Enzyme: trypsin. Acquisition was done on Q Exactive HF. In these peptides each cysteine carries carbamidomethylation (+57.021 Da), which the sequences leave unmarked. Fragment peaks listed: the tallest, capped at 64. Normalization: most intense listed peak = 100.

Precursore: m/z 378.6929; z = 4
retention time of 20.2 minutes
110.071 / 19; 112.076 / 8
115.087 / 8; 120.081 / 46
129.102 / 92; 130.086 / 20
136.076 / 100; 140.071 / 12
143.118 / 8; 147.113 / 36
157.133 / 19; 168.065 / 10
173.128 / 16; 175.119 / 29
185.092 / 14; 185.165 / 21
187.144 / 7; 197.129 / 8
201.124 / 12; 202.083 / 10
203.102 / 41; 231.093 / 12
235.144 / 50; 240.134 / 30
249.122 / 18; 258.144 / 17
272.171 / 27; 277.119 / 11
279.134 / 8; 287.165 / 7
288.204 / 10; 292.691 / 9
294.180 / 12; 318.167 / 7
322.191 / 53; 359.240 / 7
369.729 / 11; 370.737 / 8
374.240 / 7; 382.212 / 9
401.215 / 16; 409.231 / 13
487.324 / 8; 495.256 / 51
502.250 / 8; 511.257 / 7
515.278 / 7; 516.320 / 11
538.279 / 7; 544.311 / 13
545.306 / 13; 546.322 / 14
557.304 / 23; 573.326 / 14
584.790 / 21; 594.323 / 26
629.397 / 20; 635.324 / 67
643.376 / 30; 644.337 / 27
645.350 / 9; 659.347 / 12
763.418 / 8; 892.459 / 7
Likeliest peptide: ITEFEEKPEHPR - very strong, 99%
Chemical formula: C67H102N18O22; Theoretical neutral mass: 1510.7416 Da; Matched intensity: 23%; Observed mass: 1510.742 Da
Matched peaks: 175.119 = y1 | 272.171 = y2 | 409.231 = y3 | 538.279 = y4 | 635.324 = y5 | 318.167 = y5²⁺ | 763.418 = y6 | 382.212 = y6²⁺ | 892.459 = y7 | 511.257 = y8²⁺ | 584.790 = y9²⁺ | 502.250 = y8-H2O²⁺ | 197.129 = b2-H2O | 187.144 = a2 | 110.071 = imm. H | 120.081 = imm. F